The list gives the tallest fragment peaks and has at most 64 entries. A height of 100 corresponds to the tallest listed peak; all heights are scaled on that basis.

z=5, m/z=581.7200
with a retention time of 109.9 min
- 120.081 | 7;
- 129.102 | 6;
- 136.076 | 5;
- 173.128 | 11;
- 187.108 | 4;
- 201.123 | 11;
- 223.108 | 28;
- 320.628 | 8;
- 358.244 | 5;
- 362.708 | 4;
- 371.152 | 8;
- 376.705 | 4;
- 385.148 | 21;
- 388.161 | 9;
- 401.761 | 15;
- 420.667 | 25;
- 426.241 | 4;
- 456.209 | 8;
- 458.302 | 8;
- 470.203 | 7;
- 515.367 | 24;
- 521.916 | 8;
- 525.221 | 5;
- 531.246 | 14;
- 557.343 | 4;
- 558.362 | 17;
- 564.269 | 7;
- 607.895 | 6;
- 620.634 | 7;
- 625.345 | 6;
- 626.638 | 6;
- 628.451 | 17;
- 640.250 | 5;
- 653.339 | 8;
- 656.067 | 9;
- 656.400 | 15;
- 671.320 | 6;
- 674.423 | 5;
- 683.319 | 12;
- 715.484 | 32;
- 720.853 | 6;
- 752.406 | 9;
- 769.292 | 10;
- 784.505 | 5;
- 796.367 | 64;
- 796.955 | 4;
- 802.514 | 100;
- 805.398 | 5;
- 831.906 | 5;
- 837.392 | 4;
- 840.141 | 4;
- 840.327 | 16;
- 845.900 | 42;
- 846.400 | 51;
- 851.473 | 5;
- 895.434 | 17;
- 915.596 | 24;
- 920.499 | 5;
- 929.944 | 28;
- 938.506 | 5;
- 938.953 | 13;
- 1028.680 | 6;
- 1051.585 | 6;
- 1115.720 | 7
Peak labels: y4 = 515.367, y5 +L = 628.451, y6 +S = 715.484, y6(2+) = 358.244, y7 +S = 802.514, y7(2+) = 401.761, y8 +I = 915.596, y8(2+) = 458.302, y9 +L = 1028.680, y10 +S = 1115.720, y10(2+) = 558.362, y11(2+) +V = 607.895, y18(3+) = 656.067, b3 +SYH = 388.161, b4 +H = 525.221, b5 +D = 640.250, b5(2+) = 320.628, b6 +E = 769.292, b6(2+) = 385.148, b7 +A = 840.327, b7(2+) = 420.667, b8(2+) +V = 470.203, b12(2+) = 683.319, b14(2+) +PE = 796.367, b14(3+) = 531.246, b15(2+) +V = 845.900, b15(3+) = 564.269, b16(2+) +V = 895.434, b17(2+) +S = 938.953, y1-H2O = 129.102, y7-H2O = 784.505, b15-NH3(2+) = 837.392, b17-H2O(2+) = 929.944, a2 = 223.108, int. SL-CO = 173.128, int. VS = 187.108, int. SL = 201.123, imm. Y = 136.076, y18(3+) M+1 = 656.400, b15(2+) M+1 = 846.400
Best candidate: SYHHDEAVGVRNPEVVSLISSLLRVK
Confidence: very strong
Next best: none found
Mods: none; Elemental formula: C128H210N38O39; Monoisotopic mass: 2903.5617 Da; Precursor mass error: +0.6 ppm; Explained intensity: 83%; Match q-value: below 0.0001; Protein match: Unconventional myosin-IXa-like isoform X1 (LOC113503375, A0A7E5WK61); Protein's organism: Trichoplusia ni; Neutral mass: 2903.564 Da; Residues whose order the peaks leave open: S1-H3, G9-N12, P13-E14, L23-K26

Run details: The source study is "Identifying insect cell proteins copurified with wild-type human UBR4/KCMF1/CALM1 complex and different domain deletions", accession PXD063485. Sample organism: Trichoplusia ni. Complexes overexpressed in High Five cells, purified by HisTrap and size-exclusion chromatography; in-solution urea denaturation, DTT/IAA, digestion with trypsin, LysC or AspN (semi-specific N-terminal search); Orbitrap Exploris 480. Sample details: strain: High Five cells; material: purified recombinant human UBR4/KCMF1/CALM1 complex with copurified insect proteins; extract: HisTrap affinity and size-exclusion purification. Proteins were proteolysed with trypsin. Precursors were fragmented using HCD; instrument: Orbitrap Exploris 480.